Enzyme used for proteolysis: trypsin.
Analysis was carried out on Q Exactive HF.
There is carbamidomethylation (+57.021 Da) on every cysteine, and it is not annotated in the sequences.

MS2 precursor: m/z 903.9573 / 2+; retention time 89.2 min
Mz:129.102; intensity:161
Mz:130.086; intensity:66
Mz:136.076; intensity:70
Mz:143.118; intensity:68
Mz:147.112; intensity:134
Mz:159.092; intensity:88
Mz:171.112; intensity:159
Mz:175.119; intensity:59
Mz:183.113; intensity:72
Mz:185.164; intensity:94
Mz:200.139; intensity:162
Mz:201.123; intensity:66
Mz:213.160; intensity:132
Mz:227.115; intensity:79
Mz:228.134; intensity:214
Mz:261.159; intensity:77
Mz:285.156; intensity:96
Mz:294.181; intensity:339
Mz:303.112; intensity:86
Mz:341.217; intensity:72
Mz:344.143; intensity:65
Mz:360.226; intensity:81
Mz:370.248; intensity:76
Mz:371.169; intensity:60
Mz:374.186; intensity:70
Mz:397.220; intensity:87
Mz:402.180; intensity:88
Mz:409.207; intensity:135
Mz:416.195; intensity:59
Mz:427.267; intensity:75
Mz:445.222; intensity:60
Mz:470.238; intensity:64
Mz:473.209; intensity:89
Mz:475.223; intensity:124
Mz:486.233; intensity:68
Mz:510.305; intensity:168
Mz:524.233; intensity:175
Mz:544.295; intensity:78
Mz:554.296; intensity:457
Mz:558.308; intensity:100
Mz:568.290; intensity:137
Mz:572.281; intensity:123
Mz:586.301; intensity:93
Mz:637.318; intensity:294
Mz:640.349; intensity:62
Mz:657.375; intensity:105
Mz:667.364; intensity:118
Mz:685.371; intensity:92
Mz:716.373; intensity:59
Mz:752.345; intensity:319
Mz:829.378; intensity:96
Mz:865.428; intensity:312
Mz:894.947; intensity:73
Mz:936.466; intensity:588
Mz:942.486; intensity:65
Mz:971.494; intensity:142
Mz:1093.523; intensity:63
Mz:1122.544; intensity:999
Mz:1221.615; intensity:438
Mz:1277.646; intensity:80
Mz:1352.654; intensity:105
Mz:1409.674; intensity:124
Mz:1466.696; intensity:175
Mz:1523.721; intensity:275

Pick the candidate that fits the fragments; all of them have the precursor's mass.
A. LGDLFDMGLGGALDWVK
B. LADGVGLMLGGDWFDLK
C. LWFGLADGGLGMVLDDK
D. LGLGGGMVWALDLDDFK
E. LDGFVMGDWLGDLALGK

D, which is LGLGGGMVWALDLDDFK. Number of matched b and y ions: 2 for A, 1 for B, 1 for C, 19 for D and 2 for E.

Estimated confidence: 0.99
Assignments: 1122.544 y9 | 936.466 y8 | 1221.615 y10 | 294.181 y2 | 752.345 y6 | 865.428 y7 | 637.318 y5 | 1523.721 y14 | 228.134 internal-GLG | 524.233 y4 | 1466.696 y13 | 129.102 y1-H2O | 171.112 b2 | 568.290 b7-H2O | 409.207 y3 | 147.112 y1 | 1409.674 y12 | 667.364 b8-H2O | 657.375 a8 | 1352.654 y11 | 558.308 a7 | 285.156 internal-GLGG | 586.301 b7 | 685.371 b8 | 159.092 W immonium | 303.112 internal-GGGM | 894.947 precursor-H2O(2+) | 341.217 b4 | 143.118 a2 | 486.233 internal-WALD | 130.086 y1-NH3 | 942.486 b10 | 344.143 internal-DLD